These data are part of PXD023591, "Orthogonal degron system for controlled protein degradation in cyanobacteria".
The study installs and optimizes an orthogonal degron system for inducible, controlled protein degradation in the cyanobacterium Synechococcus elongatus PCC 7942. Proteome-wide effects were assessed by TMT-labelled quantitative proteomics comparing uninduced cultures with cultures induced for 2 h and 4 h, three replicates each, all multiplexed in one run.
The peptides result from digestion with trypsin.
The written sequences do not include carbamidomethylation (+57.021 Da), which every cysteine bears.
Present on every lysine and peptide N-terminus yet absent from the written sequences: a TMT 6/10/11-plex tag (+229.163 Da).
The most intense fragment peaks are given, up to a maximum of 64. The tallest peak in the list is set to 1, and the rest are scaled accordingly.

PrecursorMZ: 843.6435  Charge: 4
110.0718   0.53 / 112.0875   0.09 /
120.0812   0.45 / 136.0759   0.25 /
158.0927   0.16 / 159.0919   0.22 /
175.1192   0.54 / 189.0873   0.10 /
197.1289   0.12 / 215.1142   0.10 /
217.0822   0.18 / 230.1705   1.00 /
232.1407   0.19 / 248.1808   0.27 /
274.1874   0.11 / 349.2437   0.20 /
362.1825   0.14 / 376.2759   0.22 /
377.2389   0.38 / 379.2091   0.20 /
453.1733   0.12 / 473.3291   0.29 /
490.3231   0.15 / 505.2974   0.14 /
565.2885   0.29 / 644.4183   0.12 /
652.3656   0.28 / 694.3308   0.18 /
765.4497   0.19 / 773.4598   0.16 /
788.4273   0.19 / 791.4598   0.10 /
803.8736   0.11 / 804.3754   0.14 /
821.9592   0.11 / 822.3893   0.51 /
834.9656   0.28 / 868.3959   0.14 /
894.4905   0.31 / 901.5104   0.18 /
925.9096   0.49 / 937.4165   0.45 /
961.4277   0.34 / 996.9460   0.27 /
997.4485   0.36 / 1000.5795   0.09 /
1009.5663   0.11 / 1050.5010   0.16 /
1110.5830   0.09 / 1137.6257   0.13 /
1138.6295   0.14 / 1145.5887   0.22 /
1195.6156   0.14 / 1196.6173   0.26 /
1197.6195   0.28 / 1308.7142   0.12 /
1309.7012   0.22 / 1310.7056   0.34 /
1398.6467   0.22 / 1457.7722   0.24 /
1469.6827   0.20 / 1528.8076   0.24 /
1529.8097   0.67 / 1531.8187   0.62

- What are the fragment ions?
  175.12 y1, 232.14 y2, 379.21 y3, 565.29 y4, 694.33 y5, 822.39 y7, 937.42 y8, 1050.50 y9, 505.30 b3, 652.37 b4, 765.45 b5, 894.49 b6, 1398.65 b10, 1469.68 b11, 803.87 b12(2+), 868.40 b13(2+), 925.91 b14(2+), 961.43 b15(2+), 996.95 b16(2+), 158.09 y1-NH3, 215.11 y2-NH3, 362.18 y3-NH3, 804.38 y7-H2O, 189.09 int SE-CO, 217.08 int SE, 453.17 int EDAH, 110.07 H immonium, 112.09 R-NH3 immonium, 120.08 F immonium, 159.09 W immonium, 230.17 cleaved tag, 997.45 b16(2+) isotope

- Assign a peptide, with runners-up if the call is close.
  GFAFIEMEEDAHEDAAISELDGAEWFGR (very high, 99%)

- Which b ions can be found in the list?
  b3, b4, b5, b6, b10, b11, b12, b13, b14, b15 and b16.

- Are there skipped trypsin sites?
  Zero.

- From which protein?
  RNA-binding region RNP-1 (Synpcc7942_1999, Q31LP0), residues 43 to 70 (not unique: other genes encoding it, 1).